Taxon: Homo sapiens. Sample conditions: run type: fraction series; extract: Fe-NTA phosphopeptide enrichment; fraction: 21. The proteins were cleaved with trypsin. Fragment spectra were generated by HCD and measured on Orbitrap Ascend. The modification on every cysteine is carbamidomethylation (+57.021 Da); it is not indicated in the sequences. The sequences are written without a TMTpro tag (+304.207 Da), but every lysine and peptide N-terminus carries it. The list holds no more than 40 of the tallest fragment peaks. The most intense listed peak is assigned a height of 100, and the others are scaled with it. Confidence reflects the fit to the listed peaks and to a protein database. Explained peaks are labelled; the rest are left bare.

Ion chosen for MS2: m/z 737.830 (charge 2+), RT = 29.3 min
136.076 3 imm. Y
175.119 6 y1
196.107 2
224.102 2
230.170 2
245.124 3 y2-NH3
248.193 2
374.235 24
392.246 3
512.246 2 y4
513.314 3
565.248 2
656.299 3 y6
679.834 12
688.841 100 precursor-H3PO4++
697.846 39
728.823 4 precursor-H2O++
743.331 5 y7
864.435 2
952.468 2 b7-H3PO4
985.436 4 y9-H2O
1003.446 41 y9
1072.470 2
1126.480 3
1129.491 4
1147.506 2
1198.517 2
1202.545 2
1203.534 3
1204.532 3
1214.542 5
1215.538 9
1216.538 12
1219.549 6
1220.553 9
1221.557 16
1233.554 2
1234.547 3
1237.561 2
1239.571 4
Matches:
* S[Phospho]PYSGSSYSR (99%)
Modified residues: phosphorylation on S1
Elemental formula: C54[13C]7H93N14[15N]2O24P
Matched intensity: 49%
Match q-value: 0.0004
Protein: E3 ubiquitin-protein ligase RBBP6 (RBBP6, Q7Z6E9)